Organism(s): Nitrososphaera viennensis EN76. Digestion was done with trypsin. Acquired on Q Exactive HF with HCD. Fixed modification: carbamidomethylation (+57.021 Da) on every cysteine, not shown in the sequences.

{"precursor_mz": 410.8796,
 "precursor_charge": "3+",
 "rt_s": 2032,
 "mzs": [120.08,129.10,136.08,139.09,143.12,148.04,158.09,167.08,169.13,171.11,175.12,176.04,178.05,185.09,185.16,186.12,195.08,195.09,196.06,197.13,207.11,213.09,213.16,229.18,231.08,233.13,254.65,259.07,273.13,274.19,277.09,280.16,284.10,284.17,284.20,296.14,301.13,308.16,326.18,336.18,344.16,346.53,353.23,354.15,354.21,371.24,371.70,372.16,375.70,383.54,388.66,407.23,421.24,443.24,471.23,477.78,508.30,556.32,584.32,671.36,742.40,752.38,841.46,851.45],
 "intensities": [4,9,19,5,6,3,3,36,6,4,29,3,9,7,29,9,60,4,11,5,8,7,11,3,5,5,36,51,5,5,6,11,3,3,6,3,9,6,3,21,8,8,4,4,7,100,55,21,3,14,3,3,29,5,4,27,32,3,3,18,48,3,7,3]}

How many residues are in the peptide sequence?
10 residues.

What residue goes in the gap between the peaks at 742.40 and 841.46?
The gap comes to 99.06. The residue that fits is valine (V), residue mass 99.07.

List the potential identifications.
EM[+15.9949]LVAYHPVR
Certainty: 99%

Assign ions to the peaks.
ion	m/z
imm Y	136.08
int(VA-CO)	143.12
y1-NH3+	158.09
int(PV-CO)	169.13
int(VA)	171.11
y1+	175.12
int(LV-CO)	185.16
y3++	186.12
int(PV)	197.13
b2-CH4SO+	213.09
int(LV)	213.16
y4++	254.65
b2-H2O+	259.07
int(YH-CO)	273.13
y2+	274.19
b2+	277.09
int(LVA)	284.20
int(YH)	301.13
y5++	336.18
y3-H2O+	353.23
y3-NH3+	354.21
y3+	371.24
y6++	371.70
b3-H2O+	372.16
y7++	421.24
b4-H2O+	471.23
y8++	477.78
y4+	508.30
y5+	671.36
y6+	742.40
y7+	841.46

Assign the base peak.
The annotation at m/z 371.24 is y3+, which stands for the last 3 residues (PVR), charge 1+.

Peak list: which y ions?
y1, y2, y3, y4, y5, y6, y7 and y8.

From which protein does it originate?
Putative sensor protein (NVIE_001930, A0A060HLB0), residues 264 to 273.

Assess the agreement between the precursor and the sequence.
Against the calculated m/z of 410.8815, the error is -4.6 ppm.